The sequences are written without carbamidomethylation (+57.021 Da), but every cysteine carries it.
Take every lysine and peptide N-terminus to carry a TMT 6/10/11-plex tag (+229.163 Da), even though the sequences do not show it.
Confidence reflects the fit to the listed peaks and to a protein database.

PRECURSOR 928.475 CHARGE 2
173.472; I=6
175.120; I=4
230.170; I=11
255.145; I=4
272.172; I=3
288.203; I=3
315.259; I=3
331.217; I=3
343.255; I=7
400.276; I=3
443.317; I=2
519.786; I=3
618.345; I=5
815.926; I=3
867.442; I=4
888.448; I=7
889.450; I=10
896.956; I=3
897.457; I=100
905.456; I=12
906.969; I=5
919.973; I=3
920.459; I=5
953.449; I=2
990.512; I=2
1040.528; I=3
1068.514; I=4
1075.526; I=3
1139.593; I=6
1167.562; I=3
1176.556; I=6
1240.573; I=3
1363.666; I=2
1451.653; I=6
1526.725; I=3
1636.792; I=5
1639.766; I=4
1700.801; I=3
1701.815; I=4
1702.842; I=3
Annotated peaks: {"y1 +R": 175.120, "b1 +T": 331.217, "b6": 867.442, "b8-H2O": 1075.526, "parent-NH3(2+)": 919.973, "cleaved tag": 230.170}
Proposed sequence: TYGSQTPEFQALER, 60%
Precursor neutral mass: 1854.935 Da

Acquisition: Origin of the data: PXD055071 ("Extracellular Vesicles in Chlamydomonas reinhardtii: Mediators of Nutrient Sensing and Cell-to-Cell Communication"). Material from Chlamydomonas reinhardtii was analysed. Sample details: material: extracellular vesicles from culture medium. Digestion protease: trypsin. MS instrument: Orbitrap Fusion | fragmentation: HCD.